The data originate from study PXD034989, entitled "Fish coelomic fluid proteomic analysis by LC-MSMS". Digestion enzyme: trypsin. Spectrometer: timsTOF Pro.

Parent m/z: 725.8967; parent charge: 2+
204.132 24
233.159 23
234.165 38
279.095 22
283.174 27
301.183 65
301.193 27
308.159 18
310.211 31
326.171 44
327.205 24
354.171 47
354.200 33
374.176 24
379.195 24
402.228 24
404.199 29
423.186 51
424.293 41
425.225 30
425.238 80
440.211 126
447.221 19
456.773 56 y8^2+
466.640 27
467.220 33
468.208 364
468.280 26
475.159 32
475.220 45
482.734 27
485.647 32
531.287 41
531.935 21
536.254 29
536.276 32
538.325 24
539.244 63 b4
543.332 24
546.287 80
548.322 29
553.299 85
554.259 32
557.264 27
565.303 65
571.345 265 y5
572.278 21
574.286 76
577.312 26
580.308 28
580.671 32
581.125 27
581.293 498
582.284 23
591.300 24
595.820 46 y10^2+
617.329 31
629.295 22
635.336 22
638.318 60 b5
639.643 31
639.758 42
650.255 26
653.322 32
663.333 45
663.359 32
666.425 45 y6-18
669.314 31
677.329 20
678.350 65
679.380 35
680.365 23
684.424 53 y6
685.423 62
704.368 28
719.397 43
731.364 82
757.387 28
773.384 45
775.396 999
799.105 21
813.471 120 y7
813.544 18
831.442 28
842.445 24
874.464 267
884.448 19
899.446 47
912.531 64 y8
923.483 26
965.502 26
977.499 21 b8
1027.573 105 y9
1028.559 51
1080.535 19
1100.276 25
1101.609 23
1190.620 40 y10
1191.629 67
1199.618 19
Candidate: FLYDVELPIVDK - 0.99
Chemical formula: C70H107N13O20
Theoretical neutral mass: 1449.7755 Da
Precursor error: +2.3 ppm
Matched intensity: 15%
Bonds covered: 7 of 11
Neutral mass: 1449.779 Da